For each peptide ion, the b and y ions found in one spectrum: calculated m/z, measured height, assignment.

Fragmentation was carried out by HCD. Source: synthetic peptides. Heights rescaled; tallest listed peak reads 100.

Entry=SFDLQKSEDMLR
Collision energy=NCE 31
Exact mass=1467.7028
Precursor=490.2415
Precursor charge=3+
175.12	16 <y1+>
235.11	30 <b2+>
288.20	6 <y2+>
350.13	18 <b3+>
419.24	22 <y3+>
439.72	16 <y7++>
503.75	10 <y8++>
534.27	18 <y4+>
560.29	24 <y9++>
617.81	100 <y10++>
663.31	16 <y5+>
691.34	10 <y11++>
750.35	64 <y6+>
878.44	40 <y7+>
1006.50	8 <y8+>
//

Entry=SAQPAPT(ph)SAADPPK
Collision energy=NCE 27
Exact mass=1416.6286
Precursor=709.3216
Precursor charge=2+
147.11	3 <y1+>
159.08	19 <b2+>
244.17	5 <y2+>
287.14	27 <b3+>
341.22	87 <y3+>
384.19	3 <b4+>
455.22	14 <b5+>
456.25	3 <y4+>
482.21	15 <y9++>
527.28	2 <y5+>
566.26	81 <y11++>
598.32	3 <y6+>
630.29	11 <y12++>
685.35	4 <y7+>
963.42	26 <y9+>
1077.42	8 <b11+>
1131.51	100 <y11+>
//

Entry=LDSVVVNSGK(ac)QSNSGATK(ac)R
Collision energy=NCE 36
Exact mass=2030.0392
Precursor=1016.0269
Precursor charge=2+
175.12	29 <y1+>
229.12	40 <b2+>
316.15	54 <b3+>
345.22	15 <y2+>
415.22	30 <b4+>
446.27	18 <y3+>
514.29	10 <b5+>
517.31	8 <y4+>
574.33	22 <y5+>
661.36	33 <y6+>
775.41	21 <y7+>
862.44	59 <y8+>
990.50	50 <y9+>
1160.60	18 <y10+>
1217.62	50 <y11+>
1304.66	68 <y12+>
1418.70	100 <y13+>
1517.77	63 <y14+>
1616.84	23 <y15+>
//

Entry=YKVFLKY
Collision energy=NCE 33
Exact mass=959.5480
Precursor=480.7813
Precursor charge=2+
182.08	92 <y1+>
292.17	51 <b2+>
310.18	100 <y2+>
391.23	37 <b3+>
399.25	32 <y6++>
423.26	28 <y3+>
538.30	13 <b4+>
570.33	35 <y4+>
651.39	27 <b5+>
669.40	64 <y5+>
797.49	32 <y6+>
//

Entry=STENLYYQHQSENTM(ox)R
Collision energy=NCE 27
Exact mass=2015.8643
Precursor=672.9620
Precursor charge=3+
175.12	1 <y1+>
189.09	17 <b2+>
318.13	3 <b3+>
423.20	2 <y3+>
432.17	7 <b4+>
509.72	15 <y8++>
537.24	4 <y4+>
545.26	9 <b5+>
573.75	8 <y9++>
655.28	52 <y10++>
666.29	4 <y5+>
708.32	2 <b6+>
736.81	100 <y11++>
753.32	11 <y6+>
793.36	31 <y12++>
850.38	53 <y13++>
881.38	9 <y7+>
914.90	56 <y14++>
965.42	2 <y15++>
1018.44	11 <y8+>
1146.50	3 <y9+>
1309.56	2 <y10+>
//

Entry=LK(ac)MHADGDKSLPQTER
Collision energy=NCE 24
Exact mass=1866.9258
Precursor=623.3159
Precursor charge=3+
284.20	2 <b2+>
315.66	1 <y5++>
563.27	1 <b10++>
565.79	2 <y10++>
619.81	3 <b11++>
623.31	100 <y11++>
630.32	6 <y5+>
727.36	2 <y13++>
792.88	5 <y14++>
830.44	1 <y7+>
//